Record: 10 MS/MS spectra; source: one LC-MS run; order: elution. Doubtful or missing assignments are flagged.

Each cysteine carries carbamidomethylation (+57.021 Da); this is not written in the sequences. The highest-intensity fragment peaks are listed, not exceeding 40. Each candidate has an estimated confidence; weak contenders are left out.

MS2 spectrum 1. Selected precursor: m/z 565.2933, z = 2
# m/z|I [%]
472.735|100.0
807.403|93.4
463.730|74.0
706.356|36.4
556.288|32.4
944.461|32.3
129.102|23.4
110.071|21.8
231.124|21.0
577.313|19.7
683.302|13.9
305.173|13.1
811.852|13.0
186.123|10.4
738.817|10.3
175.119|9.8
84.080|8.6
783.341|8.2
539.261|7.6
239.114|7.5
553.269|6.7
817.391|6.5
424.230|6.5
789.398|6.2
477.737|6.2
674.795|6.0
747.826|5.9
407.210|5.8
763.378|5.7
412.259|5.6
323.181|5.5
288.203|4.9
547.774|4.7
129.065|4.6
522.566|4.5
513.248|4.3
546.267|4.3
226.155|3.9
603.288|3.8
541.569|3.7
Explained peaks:
175.12 → y1
407.21 → y3
577.31 → y5
706.36 → y6
807.40 → y7
944.46 → y8
472.74 → y8 2+
186.12 → b2
323.18 → b3
424.23 → b4
553.27 → b5
789.40 → y7-H2O
463.73 → y8-H2O 2+
305.17 → b3-H2O
556.29 → prec-H2O 2+
239.11 → internal HT
84.08 → Imm-K-NH3
110.07 → Imm-H
Putative peptide: GKHTEGIMTR
Confidence: 99%
Chemical formula: C46H80N16O15S | From protein: Serine aminopeptidase S33 domain-containing protein (TGME49_286580, S8F5C0) | Protein positions: 319-328 | Neutral mass: 1128.572 Da

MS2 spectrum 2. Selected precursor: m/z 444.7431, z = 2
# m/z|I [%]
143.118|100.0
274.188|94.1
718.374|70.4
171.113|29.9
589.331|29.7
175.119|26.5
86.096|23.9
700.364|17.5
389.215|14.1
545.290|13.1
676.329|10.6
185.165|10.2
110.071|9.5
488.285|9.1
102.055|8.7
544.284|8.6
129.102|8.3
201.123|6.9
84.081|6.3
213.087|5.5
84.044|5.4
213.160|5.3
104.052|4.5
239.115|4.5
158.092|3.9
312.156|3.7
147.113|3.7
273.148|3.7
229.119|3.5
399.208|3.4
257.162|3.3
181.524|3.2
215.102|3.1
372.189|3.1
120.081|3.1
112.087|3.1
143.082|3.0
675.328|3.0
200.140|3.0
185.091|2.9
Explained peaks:
175.12 → y1
274.19 → y2
389.22 → y3
488.29 → y4
589.33 → y5
718.37 → y6
171.11 → b2
158.09 → y1-NH3
257.16 → y2-NH3
372.19 → y3-NH3
700.36 → y6-H2O
143.12 → a2
201.12 → internal TV
215.10 → internal VD
229.12 → internal VE
84.04 → Imm-E-H2O
102.06 → Imm-E
112.09 → Imm-R-NH3
Putative peptide: AVETVDVR
Confidence: 99%
Chemical formula: C37H65N11O14 | From protein: Tyrosine kinase-like (TKL) protein (TGME49_301270, A0A125YK18) | Protein positions: 2931-2938 | Neutral mass: 887.472 Da

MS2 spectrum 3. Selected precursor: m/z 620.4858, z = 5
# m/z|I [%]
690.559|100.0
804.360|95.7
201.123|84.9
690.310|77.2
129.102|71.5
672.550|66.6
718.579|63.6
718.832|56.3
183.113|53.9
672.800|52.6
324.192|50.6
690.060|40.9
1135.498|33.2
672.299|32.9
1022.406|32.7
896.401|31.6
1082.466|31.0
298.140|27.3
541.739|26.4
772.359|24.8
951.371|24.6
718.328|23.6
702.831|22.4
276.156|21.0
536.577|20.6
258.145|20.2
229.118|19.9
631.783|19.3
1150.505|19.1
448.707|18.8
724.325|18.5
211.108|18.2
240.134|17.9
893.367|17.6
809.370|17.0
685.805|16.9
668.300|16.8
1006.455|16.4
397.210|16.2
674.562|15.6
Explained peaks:
276.16 → y2
809.37 → y6
896.40 → y7
448.71 → y7 2+
1082.47 → y9
541.74 → y9 2+
804.36 → y14 2+
536.58 → y14 3+
229.12 → b2
129.10 → y1-H2O
258.15 → y2-H2O
772.36 → y14-CH4SO 2+
211.11 → b2-H2O
324.19 → b3-H2O
201.12 → a2
298.14 → internal PAE
397.21 → internal PAEV
Putative peptide: EVLAYREDEEEKPAEVEGESEM(ox)KEEK
Confidence: 60%
Neutral mass: 3097.393 Da

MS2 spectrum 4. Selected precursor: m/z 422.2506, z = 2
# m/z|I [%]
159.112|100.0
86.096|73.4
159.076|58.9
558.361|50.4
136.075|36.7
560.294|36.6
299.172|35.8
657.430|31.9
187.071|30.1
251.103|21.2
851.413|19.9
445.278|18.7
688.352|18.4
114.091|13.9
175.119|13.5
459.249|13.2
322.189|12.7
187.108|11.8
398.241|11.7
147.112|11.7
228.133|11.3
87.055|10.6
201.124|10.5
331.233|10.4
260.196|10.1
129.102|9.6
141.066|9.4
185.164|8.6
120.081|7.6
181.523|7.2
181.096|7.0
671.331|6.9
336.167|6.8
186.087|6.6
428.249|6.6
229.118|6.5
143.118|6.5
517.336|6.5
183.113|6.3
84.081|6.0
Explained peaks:
147.11 → y1
260.20 → y2
331.23 → y3
445.28 → y4
558.36 → y5
657.43 → y6
187.07 → b2
129.10 → y1-H2O
428.25 → y4-NH3
159.08 → a2
299.17 → internal INA
398.24 → internal AVIN
84.08 → Imm-K-NH3
86.10 → Imm-L/I
87.06 → Imm-N
Putative peptide: DAVINALK
Confidence: 99%
Chemical formula: C37H66N10O12 | From protein: Uncharacterized protein (TGME49_230340, S8GB40) | Protein positions: 437-444 | Neutral mass: 842.487 Da

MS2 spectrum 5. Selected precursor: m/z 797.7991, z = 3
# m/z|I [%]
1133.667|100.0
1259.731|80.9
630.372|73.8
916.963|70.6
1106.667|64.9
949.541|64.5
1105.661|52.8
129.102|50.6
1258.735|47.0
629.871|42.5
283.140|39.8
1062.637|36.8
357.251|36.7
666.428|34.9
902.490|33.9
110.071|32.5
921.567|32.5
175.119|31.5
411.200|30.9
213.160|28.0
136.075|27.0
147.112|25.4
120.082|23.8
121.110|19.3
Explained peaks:
147.11 → y1
357.25 → y3
1258.74 → y12
629.87 → y12 2+
213.16 → b2
949.54 → b9
1062.64 → b10
1133.67 → b11
129.10 → y1-H2O
283.14 → internal PGQ
411.20 → internal PGQQ
110.07 → Imm-H
Putative peptide: LVERPAPVSLAPGQQAVLHAPIK
Confidence: 90%
Chemical formula: C109H183N31O29 | Neutral mass: 2390.375 Da

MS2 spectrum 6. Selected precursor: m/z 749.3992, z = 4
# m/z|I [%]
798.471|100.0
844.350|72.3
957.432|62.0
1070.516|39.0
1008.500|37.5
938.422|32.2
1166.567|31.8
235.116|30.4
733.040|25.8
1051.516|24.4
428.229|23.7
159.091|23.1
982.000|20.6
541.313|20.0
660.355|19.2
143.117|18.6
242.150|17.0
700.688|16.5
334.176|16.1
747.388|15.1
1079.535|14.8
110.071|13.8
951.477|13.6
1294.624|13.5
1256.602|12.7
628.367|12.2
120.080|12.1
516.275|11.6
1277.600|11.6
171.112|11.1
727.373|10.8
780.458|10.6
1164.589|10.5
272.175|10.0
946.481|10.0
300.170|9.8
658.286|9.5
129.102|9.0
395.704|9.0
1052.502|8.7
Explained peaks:
660.36 → y6
747.39 → y7
951.48 → y9
1008.50 → y10
1079.54 → y11
1166.57 → y12
1294.62 → y13
946.48 → y18 2+
982.00 → y19 2+
700.69 → y20 3+
733.04 → y21 3+
171.11 → b2
242.15 → b3
798.47 → b8
129.10 → y1-H2O
1277.60 → y13-NH3
780.46 → b8-H2O
143.12 → a2
235.12 → internal PH
110.07 → Imm-H
120.08 → Imm-F
Putative peptide: GLASLLKDPHAFVTHLQSAGGFSPTDTVK
Confidence: 90%
Chemical formula: C135H212N36O41 | From protein: Rhoptry neck protein RON8 (RON8, S8F1T4) | Protein positions: 1308-1336 | Neutral mass: 2993.568 Da

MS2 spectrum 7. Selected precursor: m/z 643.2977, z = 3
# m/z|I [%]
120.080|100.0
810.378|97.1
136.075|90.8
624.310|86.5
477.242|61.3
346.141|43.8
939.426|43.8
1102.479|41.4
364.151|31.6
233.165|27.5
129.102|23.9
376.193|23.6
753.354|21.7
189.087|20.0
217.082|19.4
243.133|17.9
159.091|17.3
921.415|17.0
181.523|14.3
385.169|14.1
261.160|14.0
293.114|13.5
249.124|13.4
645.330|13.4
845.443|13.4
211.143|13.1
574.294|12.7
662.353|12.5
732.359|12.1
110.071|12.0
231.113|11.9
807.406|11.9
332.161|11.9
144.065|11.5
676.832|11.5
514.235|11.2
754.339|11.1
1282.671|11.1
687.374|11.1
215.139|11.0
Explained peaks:
376.19 → y3
624.31 → y5
753.35 → y6
810.38 → y7
939.43 → y8
1102.48 → y9
217.08 → b2
364.15 → b3
921.42 → y8-H2O
346.14 → b3-H2O
189.09 → a2
231.11 → internal TF-H2O
233.17 → internal FI-CO
249.12 → internal TF
261.16 → internal FI
293.11 → internal YE
120.08 → Imm-F
136.08 → Imm-Y
Putative peptide: DTFIYSVYEGEFTNSR
Confidence: 99%
Chemical formula: C87H122N20O30 | From protein: Transmembrane protein (TGME49_226580, S8G616) | Protein positions: 317-332 | Neutral mass: 1926.871 Da

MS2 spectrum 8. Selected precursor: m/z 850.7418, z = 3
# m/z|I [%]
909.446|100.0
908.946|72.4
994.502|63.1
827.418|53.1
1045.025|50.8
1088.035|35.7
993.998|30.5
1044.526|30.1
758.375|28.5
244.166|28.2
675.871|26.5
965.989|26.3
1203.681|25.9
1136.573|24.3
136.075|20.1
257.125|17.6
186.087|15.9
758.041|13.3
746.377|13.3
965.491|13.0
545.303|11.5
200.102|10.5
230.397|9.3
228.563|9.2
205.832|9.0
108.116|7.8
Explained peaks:
1203.68 → y10
675.87 → y11 2+
827.42 → y14 2+
908.95 → y15 2+
965.49 → y16 2+
994.00 → y17 2+
1044.53 → y18 2+
1088.04 → y19 2+
1136.57 → y20 2+
136.08 → Imm-Y
909.45 → y15 2+ M+1
965.99 → y16 2+ M+1
994.50 → y17 2+ M+1
1045.03 → y18 2+ M+1
Putative peptide: YDPSTGIYGMDFYVQLTRPGNR
Confidence: 90%
Chemical formula: C114H168N30O35S | From protein: Ribosomal protein RPL11 (RPL11, A0A125YTH5) | Protein positions: 117-138 | Neutral mass: 2549.204 Da

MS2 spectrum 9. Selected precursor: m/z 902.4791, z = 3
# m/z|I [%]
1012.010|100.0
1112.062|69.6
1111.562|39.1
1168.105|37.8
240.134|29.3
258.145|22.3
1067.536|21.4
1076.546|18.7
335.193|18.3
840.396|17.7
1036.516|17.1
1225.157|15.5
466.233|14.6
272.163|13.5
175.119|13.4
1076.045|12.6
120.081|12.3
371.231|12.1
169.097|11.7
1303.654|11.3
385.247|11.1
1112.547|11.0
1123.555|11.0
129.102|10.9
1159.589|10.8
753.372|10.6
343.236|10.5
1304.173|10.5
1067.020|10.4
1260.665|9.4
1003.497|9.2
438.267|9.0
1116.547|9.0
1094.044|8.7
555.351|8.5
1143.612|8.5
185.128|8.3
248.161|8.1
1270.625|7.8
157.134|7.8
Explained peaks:
248.16 → y2
335.19 → y3
466.23 → y4
753.37 → y6
840.40 → y7
1036.52 → y9
1123.56 → y10
1270.63 → y11
1012.01 → y18 2+
1076.05 → y19 2+
1111.56 → y20 2+
1168.11 → y21 2+
258.15 → b3
371.23 → b4
555.35 → b6
129.10 → y1-H2O
1003.50 → y18-NH3 2+
1067.02 → y19-H2O 2+
1067.54 → y19-NH3 2+
1159.59 → y21-NH3 2+
169.10 → b2-H2O
240.13 → b3-H2O
343.24 → a4
157.13 → internal AL-CO
185.13 → internal AL
272.16 → internal SAL
385.25 → internal SALL
120.08 → Imm-F
1076.55 → y19 2+ M+1
1112.06 → y20 2+ M+1
Putative peptide: VSALLAQPPRPFSAFSPVSTWMSTK
Confidence: 99%
Chemical formula: C125H193N31O34S | From protein: NADH:ubiquinone reductase (non-electrogenic) (NDH2-I, A0A125YSM7) | Protein positions: 39-63 | Neutral mass: 2704.415 Da

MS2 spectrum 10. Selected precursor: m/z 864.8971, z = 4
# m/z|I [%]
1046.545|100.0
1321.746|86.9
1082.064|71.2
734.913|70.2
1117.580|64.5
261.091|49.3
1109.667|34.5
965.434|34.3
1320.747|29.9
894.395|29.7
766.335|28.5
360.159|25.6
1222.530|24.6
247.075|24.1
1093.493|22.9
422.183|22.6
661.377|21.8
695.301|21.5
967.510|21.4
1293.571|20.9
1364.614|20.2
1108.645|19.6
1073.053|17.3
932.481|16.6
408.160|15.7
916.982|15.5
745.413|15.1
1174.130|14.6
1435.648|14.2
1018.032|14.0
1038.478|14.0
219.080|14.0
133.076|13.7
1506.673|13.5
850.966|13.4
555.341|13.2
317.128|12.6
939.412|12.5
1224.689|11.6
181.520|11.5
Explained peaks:
422.18 → y3
695.30 → y5
766.34 → y6
894.40 → y7
965.43 → y8
1093.49 → y9
1222.53 → y10
1293.57 → y11
1364.61 → y12
1435.65 → y13
1506.67 → y14
317.13 → b3
939.41 → b9
1038.48 → b10
Putative peptide: NAMAYYGPAVVNADGEVDIAAAAEQAQACLSCR
Confidence: 90%
Chemical formula: C144H226N42O51S3 | From protein: GAPM1a (TGME49_202500, A0A125YZ77) | Protein positions: 272-304 | Neutral mass: 3455.559 Da

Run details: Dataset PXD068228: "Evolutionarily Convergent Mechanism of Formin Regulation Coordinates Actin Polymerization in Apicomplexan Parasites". Taxon: Toxoplasma gondii ME49. Conditions of this sample: strain: ME49; extract: in-gel tryptic digest. Protein cleavage by trypsin. The experiment used Orbitrap Eclipse as its mass spectrometer.